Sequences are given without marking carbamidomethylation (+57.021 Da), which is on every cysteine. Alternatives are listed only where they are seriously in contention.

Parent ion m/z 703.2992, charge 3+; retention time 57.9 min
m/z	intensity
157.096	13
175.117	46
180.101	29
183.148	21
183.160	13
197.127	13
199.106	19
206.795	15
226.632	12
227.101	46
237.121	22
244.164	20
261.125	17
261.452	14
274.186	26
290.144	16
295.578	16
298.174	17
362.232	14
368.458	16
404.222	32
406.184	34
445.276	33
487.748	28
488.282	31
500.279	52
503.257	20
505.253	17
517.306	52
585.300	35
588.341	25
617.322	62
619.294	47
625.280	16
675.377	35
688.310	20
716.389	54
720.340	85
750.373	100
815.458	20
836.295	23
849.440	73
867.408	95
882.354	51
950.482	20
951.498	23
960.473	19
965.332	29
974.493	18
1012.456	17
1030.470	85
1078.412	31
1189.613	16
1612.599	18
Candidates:
- LM[+15.9949]DEDTDEIYFTNVACR (0.99)
Chemical formula: C88H134N22O34S2
Calculated monoisotopic mass: 2106.8874 Da
Error: -5.5 ppm
Measured neutral mass: 2106.876 Da
Identified fragments:
  175.117 y1
  406.184 y3
  505.253 y4
  619.294 y5
  720.340 y6
  867.408 y7
  1030.470 y8
  261.125 b2
  836.295 b7
  965.332 b8
  1078.412 b9
  1012.456 y8-H2O
  197.127 b2-CH4SO

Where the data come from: Protease used: trypsin. How were the spectra acquired? On Orbitrap Fusion Lumos, using HCD.